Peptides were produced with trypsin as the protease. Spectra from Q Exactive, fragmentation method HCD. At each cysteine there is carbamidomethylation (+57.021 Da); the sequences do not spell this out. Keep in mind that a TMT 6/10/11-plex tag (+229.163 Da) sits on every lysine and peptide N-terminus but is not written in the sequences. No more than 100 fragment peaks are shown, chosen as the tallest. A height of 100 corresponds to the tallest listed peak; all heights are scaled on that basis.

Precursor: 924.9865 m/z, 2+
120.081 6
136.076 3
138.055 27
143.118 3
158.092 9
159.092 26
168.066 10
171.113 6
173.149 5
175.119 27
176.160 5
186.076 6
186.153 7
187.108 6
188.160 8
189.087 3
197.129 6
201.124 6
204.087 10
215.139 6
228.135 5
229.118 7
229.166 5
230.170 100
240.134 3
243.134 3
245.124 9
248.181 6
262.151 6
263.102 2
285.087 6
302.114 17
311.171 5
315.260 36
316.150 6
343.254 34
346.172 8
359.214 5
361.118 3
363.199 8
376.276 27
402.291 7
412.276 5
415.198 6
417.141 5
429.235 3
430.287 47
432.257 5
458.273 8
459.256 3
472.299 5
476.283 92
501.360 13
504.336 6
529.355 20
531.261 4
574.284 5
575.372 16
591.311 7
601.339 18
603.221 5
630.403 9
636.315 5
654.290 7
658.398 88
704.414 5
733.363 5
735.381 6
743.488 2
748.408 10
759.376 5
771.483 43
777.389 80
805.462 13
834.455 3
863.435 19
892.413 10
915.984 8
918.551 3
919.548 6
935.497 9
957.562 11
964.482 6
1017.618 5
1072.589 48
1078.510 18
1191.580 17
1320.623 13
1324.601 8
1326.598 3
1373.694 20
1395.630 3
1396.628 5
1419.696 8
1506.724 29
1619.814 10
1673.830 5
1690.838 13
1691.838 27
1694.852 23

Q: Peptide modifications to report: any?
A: Nope.

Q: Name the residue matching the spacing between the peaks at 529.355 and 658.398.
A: That is a gap of 129.043, so it matches glutamate (E) (residue mass 129.043).

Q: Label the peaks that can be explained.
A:
175.119	y1 +R
262.151	y2 +S
363.199	y3 +T
476.283	y4 +L
591.311	y5 +D
777.389	y6 +W
892.413	y7 +D
1191.580	y9 +IW
1320.623	y10 +E
1419.696	y11 +V
1506.724	y12 +S
343.254	b1 +L
430.287	b2 +S
529.355	b3 +V
658.398	b4 +E
771.483	b5 +I
957.562	b6 +W
1072.589	b7 +D
1373.694	b9 +WD
158.092	y1-NH3
245.124	y2-NH3
346.172	y3-NH3
458.273	y4-H2O
459.256	y4-NH3
574.284	y5-NH3
759.376	y6-H2O
412.276	b2-H2O
315.260	a1
402.291	a2
501.360	a3
630.403	a4
743.488	a5
915.984	parent-H2O²⁺
187.108	int(SV)
189.087	int(TS)
197.129	int(LT-H2O)
201.124	int(VE-CO)
215.139	int(LT)
229.118	int(VE)
243.134	int(EI)
302.114	int(WD)
316.150	int(SVE)
415.198	int(IWD)
417.141	int(DWD)
429.235	int(SVEI)
603.221	int(WDWD)
159.092	imm. W
230.170	intact tag

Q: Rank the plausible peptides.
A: {"LSVEIWDWDLTSR": "99%"}

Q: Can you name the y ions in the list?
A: y1, y2, y3, y4, y5, y6, y7, y9, y10, y11 and y12.

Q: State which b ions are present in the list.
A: b1, b2, b3, b4, b5, b6, b7 and b9.

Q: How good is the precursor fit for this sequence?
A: Calculated m/z: 924.9883; error: -1.9 ppm.